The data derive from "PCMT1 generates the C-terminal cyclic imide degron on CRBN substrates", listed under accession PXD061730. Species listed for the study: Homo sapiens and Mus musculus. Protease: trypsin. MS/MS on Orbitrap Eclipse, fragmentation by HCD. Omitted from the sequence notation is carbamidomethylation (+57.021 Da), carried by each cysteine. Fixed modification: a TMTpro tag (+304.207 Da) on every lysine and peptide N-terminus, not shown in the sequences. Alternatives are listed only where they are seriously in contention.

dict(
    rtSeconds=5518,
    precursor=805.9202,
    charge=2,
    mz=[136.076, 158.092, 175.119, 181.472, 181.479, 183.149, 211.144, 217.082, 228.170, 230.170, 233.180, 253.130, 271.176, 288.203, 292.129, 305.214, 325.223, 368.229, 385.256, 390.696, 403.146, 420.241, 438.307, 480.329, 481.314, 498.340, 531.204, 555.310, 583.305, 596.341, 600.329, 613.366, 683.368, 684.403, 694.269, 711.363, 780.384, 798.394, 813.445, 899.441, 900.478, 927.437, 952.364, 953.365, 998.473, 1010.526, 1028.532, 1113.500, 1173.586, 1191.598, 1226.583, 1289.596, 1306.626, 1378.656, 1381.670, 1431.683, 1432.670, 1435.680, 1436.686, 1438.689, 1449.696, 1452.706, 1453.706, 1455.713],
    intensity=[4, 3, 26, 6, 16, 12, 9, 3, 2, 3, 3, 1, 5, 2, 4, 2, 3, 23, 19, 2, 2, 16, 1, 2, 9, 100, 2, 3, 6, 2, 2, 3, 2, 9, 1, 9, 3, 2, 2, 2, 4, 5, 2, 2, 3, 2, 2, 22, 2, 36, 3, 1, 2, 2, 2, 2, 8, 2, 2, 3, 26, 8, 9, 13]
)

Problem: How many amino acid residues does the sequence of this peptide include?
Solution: Residues: 11.

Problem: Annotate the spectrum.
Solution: 175.119 = y1 +R; 288.203 = y2 +I; 385.256 = y3 +P; 498.340 = y4 +L; 613.366 = y5 +D; 684.403 = y6 +A; 813.445 = y7 +E; 900.478 = y8 +S; 1028.532 = y9 +Q; 1191.598 = y10 +Y; 420.241 = b1 +D; 583.305 = b2 +Y; 711.363 = b3 +Q; 798.394 = b4 +S; 927.437 = b5 +E; 998.473 = b6 +A; 1113.500 = b7 +D; 1226.583 = b8 +L; 158.092 = y1-NH3; 271.176 = y2-NH3; 368.229 = y3-NH3; 480.329 = y4-H2O; 481.314 = y4-NH3; 596.341 = y5-NH3; 1010.526 = y9-H2O; 1173.586 = y10-H2O; 780.384 = b4-H2O; 555.310 = a2; 683.368 = a3; 899.441 = a5; 183.149 = internal-LP-CO; 211.144 = internal-LP; 217.082 = internal-SE; 292.129 = internal-YQ; 403.146 = internal-SEAD; 136.076 = immonium Y; 305.214 = whole tag

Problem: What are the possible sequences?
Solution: DYQSEADLPIR
Reliability: 99%